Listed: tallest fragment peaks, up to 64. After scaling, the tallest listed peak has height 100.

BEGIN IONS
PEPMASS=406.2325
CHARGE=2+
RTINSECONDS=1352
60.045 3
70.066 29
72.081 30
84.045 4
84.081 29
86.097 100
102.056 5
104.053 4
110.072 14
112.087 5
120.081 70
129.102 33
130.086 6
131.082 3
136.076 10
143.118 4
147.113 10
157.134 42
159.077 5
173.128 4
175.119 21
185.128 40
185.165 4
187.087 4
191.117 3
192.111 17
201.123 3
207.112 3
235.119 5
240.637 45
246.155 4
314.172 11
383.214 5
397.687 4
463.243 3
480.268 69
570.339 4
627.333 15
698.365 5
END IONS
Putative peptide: IAFPHAR (0.50) / LAFPHAR (0.50)
These differ only by I and L, which have the same mass.
Assignments for the first candidate:
  175.119 y1
  246.155 y2
  383.214 y3
  480.268 y4
  240.637 y4 2+
  627.333 y5
  314.172 y5 2+
  185.128 b2
  463.243 y4-NH3
  157.134 a2
  235.119 internal PH
  70.066 imm(P)
  86.097 imm(L/I)
  110.072 imm(H)
  112.087 imm(R-NH3)
  120.081 imm(F)

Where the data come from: The sample was digested using trypsin. Spectra were acquired on Q Exactive HF.